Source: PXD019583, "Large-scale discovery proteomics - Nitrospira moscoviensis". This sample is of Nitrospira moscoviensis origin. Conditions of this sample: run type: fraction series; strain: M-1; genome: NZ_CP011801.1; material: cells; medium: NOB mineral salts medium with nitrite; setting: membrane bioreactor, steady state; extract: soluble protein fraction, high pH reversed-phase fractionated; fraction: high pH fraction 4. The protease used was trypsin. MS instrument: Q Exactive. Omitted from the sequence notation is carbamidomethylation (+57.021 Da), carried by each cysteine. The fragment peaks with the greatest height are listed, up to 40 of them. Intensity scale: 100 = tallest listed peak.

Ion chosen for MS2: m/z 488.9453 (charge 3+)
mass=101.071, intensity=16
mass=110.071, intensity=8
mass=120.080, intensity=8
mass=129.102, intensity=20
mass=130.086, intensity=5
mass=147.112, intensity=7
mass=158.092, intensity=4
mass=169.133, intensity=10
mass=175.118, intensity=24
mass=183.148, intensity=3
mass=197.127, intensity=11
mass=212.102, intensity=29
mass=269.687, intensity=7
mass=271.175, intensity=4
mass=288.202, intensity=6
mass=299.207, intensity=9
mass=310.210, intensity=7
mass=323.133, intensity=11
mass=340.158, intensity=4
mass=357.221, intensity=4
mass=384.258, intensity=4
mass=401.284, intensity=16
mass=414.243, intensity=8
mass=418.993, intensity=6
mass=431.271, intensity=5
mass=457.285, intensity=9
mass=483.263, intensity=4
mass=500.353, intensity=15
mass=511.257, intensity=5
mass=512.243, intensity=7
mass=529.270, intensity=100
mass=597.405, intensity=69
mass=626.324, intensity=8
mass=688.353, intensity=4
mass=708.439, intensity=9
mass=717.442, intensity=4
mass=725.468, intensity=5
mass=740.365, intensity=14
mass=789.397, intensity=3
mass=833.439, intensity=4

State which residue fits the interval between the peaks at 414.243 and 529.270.
Between the peaks lies a gap of 115.027, matching aspartate (D), for which the residue mass is 115.027.

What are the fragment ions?
Imm-Q at 101.071, b2-NH3++ at 120.080, y1-NH3+ at 158.092, PV-CO internal at 169.133, y1+ at 175.118, PV internal at 197.127, PN internal at 212.102, y2-NH3+ at 271.175, y2+ at 288.202, y5++ at 299.207, PVL internal at 310.210, PNQ internal at 340.158, b3+ at 357.221, y3-NH3+ at 384.258, y3+ at 401.284, b4+ at 414.243, y4+ at 500.353, b5-H2O+ at 511.257, b5-NH3+ at 512.243, b5+ at 529.270, y5+ at 597.405, b6+ at 626.324, y6-NH3+ at 708.439, y6+ at 725.468, b7+ at 740.365

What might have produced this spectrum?
* RVTGDPNQPVLLR (confident)

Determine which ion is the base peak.
The signal at m/z 529.270 is annotated b5+: the first 5 residues (RVTGD), charge 1+.

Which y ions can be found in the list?
y1, y2, y3, y4, y5 and y6.

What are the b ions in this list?
b3, b4, b5, b6 and b7.

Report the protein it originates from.
HTH luxR-type domain-containing protein (NITMOv2_3419, A0A0K2GFT1), residues 94 to 106.